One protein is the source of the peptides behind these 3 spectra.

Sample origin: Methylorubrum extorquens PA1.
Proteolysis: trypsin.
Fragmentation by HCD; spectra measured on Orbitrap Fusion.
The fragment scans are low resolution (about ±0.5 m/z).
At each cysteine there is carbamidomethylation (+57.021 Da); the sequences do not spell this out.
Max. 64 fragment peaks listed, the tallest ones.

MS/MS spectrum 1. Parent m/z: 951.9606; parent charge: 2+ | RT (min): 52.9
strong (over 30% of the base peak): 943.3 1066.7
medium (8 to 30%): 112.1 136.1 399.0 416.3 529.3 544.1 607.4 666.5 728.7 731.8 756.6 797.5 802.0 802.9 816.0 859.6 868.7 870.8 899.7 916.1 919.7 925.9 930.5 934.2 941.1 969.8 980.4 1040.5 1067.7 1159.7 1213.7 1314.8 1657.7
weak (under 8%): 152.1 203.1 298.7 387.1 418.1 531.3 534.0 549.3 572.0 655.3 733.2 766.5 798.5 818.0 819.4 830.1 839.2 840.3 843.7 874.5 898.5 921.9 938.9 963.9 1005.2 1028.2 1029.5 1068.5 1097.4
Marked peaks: 416.3 = y4, 529.3 = y5, 666.5 = y6, 797.5 = y7, 868.7 = y8, 969.8 = y9, 1066.7 = y10, 534.0 = y10^2, 1213.7 = y11, 607.4 = y11^2, 1314.8 = y12, 816.0 = y15^2, 859.6 = y16^2, 1657.7 = b16, 819.4 = b8-18, 943.3 = precursor-18^2, 798.5 = y7 13C, 1067.7 = y10 13C
Possible sequences: {"GQSSNDTFPTAMHIAVAR": 0.99}

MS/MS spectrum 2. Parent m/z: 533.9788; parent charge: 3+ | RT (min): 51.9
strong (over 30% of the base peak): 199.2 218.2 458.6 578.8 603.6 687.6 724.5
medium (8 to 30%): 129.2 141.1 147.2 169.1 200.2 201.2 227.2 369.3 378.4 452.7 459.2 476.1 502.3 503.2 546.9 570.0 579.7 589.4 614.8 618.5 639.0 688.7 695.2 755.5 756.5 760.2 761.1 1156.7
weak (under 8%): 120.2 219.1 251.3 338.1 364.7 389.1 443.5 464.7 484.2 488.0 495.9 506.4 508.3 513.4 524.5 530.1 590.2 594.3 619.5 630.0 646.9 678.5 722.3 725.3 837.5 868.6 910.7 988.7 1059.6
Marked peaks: 147.2 = y1, 218.2 = y2, 618.5 = y6, 755.5 = y7, 378.4 = y7^2, 868.6 = y8, 546.9 = y10^2, 603.6 = y11^2, 639.0 = y12^2, 687.6 = y13^2, 458.6 = y13^3, 227.2 = b2, 508.3 = b5, 129.2 = y1-18, 201.2 = y2-17, 369.3 = y7-18^2, 988.7 = y9-17, 630.0 = y12-18^2, 678.5 = y13-18^2, 199.2 = a2
Possible sequences: {"LLPALSHLHTALDAK": 0.99}

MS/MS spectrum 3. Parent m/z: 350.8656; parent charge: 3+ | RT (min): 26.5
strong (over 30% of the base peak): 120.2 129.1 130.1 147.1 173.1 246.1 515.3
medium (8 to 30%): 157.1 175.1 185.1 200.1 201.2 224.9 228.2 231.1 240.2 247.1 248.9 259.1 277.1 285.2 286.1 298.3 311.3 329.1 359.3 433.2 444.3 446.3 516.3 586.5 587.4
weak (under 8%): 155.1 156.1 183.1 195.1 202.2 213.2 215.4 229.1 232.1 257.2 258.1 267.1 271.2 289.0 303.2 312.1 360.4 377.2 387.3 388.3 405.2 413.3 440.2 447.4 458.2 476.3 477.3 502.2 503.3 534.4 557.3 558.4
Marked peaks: 147.1 = y1, 246.1 = y2, 359.3 = y3, 446.3 = y4, 200.1 = b2, 329.1 = b3, 476.3 = b4, 303.2 = b5^2, 129.1 = y1-18, 228.2 = y2-18, 183.1 = b2-17, 458.2 = b4-18, 120.2 = imm F, 360.4 = y3 13C, 447.4 = y4 13C
Possible sequences: {"AKEFESIVK": 0.99}

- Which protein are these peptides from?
  Fumarate hydratase class II (fumC, A0AAX3W8Y6).

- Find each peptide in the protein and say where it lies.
  GQSSNDTFPTAMHIAVAR (144-161), LLPALSHLHTALDAK (167-181), AKEFESIVK (182-190).

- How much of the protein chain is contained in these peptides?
  9% of the protein: 42 of 472 residues.